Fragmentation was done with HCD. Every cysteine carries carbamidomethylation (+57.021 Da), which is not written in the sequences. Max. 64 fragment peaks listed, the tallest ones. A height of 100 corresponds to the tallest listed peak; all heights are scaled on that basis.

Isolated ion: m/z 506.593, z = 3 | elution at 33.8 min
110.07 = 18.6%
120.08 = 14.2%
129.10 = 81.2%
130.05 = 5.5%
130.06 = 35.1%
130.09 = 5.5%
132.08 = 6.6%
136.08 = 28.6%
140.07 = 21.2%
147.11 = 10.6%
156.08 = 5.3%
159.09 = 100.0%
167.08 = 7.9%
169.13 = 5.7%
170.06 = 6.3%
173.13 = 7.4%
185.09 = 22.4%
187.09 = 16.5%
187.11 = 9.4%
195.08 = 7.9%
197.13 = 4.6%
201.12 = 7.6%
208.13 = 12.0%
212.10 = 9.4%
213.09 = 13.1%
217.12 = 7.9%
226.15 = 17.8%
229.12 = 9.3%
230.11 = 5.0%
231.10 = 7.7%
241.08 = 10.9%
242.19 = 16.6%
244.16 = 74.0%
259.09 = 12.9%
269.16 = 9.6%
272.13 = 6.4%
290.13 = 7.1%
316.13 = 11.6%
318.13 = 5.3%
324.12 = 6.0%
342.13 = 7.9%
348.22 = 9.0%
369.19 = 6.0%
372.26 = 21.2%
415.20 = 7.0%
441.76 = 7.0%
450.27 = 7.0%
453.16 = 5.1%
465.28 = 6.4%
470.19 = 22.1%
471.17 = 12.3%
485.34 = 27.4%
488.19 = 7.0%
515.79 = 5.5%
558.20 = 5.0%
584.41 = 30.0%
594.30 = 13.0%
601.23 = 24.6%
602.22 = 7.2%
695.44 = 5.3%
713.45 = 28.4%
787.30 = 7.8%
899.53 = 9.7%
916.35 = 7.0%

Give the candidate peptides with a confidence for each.
- QTEEMWEVLKPK: 99%

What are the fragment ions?
- 147.11: y1 +K
- 244.16: y2 +P
- 372.26: y3 +K
- 485.34: y4 +L
- 584.41: y5 +V
- 713.45: y6 +E
- 899.53: y7 +W
- 450.27: y7^2+
- 515.79: y8^2+ +M
- 230.11: b2 +QT
- 488.19: b4 +EE
- 129.10: y1-18
- 130.09: y1-17
- 226.15: y2-18
- 695.44: y6-18
- 348.22: y6-18^2+
- 441.76: y7-17^2+
- 212.10: b2-18
- 213.09: b2-17
- 342.13: b3-17
- 470.19: b4-18
- 471.17: b4-17
- 601.23: b5-18
- 787.30: b6-18
- 916.35: b7-18
- 201.12: internal EV-28
- 229.12: internal EV
- 231.10: internal TE
- 241.08: internal EE-18
- 242.19: internal LK
- 259.09: internal EE
- 290.13: internal MW-28
- 316.13: internal WE
- 318.13: internal MW
- 415.20: internal WEV
- 159.09: immonium W